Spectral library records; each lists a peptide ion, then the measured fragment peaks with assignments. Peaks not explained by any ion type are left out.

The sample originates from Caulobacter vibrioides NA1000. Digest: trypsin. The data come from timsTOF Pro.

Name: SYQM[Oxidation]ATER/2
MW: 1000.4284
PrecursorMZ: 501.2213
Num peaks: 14
223.107 14 a2+
251.103 5 b2+
304.157 10 y2+
376.175 4 y6++
405.207 30 y3+
469.219 6 prec-CH4SO++
476.245 100 y4+
559.280 66 y5-CH4SO+
623.282 55 y5+
687.341 55 y6-CH4SO+
733.329 30 y6-H2O+
734.318 38 y6-NH3+
751.336 39 y6+
914.408 24 y7+
Certainty: confident, 99%

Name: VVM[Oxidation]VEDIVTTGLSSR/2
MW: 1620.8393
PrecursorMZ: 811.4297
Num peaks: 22
247.111 5 internal VM[Oxidation]
344.147 6 internal VED
346.178 53 b3+
349.187 11 y3+
445.248 22 b4+
491.182 27 internal M[Oxidation]VED
519.290 28 y5+
574.294 24 b5+
620.338 18 y6+
689.320 32 b6+
721.384 67 y7+
761.891 5 y14++
774.405 11 a7+
802.405 18 b7+
820.451 100 y8+
901.477 16 b8+
933.534 33 y9+
1048.571 15 y10+
1049.565 19 y10+ 13C
1177.614 40 y11+
1276.673 45 y12+
1423.704 21 y13+
Certainty: confident, 99%

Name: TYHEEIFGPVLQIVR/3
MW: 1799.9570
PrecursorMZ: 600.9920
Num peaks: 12
404.258 6 y7-NH3++
432.770 7 y8-NH3++
515.330 79 y4+
531.219 15 b4+
611.384 10 y5-NH3+
628.413 100 y5+
660.260 50 b5+
727.491 20 y6+
773.339 51 b6+
824.539 52 y7+
881.558 36 y8+
977.436 28 b8+
Certainty: confident, 99%

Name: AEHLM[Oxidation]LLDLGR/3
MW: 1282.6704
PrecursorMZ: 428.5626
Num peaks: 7
338.150 17 b3+
345.225 20 y3+
451.233 26 b4+
460.257 100 y4+
573.331 26 y5+
598.273 23 b5+
686.419 14 y6+
Certainty: confident, 99%